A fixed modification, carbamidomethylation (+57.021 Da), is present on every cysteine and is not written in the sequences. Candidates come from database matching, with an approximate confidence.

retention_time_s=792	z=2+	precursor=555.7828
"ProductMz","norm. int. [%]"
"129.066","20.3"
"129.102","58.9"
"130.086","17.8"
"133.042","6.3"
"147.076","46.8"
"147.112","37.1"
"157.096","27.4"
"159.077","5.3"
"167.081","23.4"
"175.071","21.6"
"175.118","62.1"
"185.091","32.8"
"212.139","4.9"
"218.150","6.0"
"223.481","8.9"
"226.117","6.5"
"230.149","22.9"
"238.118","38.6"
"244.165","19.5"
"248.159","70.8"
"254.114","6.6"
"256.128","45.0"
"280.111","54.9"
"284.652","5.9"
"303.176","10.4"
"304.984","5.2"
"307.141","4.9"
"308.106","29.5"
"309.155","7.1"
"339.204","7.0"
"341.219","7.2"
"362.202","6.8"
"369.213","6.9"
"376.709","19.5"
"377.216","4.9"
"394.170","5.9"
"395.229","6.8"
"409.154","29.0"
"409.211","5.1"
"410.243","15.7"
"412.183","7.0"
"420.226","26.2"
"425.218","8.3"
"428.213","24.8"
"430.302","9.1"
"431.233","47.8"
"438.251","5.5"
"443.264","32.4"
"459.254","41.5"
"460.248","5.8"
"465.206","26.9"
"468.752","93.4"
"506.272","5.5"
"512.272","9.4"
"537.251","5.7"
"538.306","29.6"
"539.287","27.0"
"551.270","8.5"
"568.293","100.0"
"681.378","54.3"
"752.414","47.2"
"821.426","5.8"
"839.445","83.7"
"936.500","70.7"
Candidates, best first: {"SSPSALHQQR": "firm"}
Elemental formula: C45H75N17O16
Bonds covered: 9 of 9
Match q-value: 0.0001
Organism: Mus musculus
Neutral mass: 1109.551 Da
Order taken from the database: none
Explained peaks: y1 at 175.118, y2 at 303.176, y3 at 431.233, y4 at 568.293, y5 at 681.378, y6 at 752.414, y6²⁺ at 376.709, y7 at 839.445, y7²⁺ at 420.226, y8 at 936.500, y8²⁺ at 468.752, y9²⁺ at 512.272, b2 at 175.071, y4-NH3 at 551.270, y7-H2O at 821.426, b3-H2O at 254.114, b5-H2O at 412.183, a2 at 147.076, internal-SP-CO at 157.096, internal-SA at 159.077, internal-SP-H2O at 167.081, internal-SP at 185.091, internal-PSA-H2O at 238.118, internal-PSA at 256.128, internal-PSAL at 369.213, internal-PSALH at 506.272

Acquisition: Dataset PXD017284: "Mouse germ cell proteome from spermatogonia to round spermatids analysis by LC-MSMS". The sample was sourced from Mus musculus. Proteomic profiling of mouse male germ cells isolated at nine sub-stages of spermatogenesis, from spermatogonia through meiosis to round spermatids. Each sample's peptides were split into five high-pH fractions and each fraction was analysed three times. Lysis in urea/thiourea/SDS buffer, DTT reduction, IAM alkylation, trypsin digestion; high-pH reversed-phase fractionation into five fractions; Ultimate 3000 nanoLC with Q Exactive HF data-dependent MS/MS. The sample: material: male germ cells; fraction: fraction 2. Proteolytic enzyme: trypsin. Spectra were acquired by HCD fragmentation; the instrument was Q Exactive HF.